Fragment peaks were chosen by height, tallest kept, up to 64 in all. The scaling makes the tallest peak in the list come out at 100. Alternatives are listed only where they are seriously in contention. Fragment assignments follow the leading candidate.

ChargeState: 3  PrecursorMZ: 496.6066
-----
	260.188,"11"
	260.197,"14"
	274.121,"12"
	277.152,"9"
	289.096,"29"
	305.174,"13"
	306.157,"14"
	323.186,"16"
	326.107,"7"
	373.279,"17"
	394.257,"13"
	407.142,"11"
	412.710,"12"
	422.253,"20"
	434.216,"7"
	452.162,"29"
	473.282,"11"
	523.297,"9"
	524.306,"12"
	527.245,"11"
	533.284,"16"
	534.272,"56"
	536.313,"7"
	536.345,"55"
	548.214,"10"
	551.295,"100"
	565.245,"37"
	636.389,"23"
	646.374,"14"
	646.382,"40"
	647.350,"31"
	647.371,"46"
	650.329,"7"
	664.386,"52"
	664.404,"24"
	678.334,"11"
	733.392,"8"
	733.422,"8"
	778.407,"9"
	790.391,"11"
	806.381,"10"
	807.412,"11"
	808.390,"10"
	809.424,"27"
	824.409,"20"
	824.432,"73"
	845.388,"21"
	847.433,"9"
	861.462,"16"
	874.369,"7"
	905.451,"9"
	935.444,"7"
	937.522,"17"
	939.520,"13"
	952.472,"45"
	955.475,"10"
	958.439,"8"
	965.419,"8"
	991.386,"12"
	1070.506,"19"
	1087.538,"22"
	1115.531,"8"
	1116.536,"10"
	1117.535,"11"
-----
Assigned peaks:
260.20	y2
373.28	y3
536.35	y4
664.40	y5
824.43	y6
937.52	y7
323.19	b3
422.25	b4
551.30	b5
664.39	b6
824.41	b7
412.71	b7(2+)
952.47	b8
1115.53	b9
647.37	y5-17
807.41	y6-17
305.17	b3-18
306.16	b3-17
533.28	b5-18
534.27	b5-17
646.37	b6-18
647.35	b6-17
935.44	b8-17
394.26	a4
523.30	a5
636.39	a6
1087.54	a9
274.12	internal-IC(cam)
289.10	internal-C(cam)Q
452.16	internal-C(cam)QY
565.25	internal-IC(cam)QY
1116.54	b9+i
1117.54	b9+2i
Candidates, best first:
  KGHVEIC(cam)QYLIK (99%)
Modified residues: carbamidomethylation on C7
Chemical formula: C67H110N18O18S
Theoretical neutral mass: 1486.7966 Da
Observed mass: 1486.798 Da

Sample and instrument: Organism(s): Adineta vaga. Recorded for this sample: material: whole animal soluble protein extract. Digestion protease: trypsin. Tandem mass spectra were obtained on timsTOF Pro.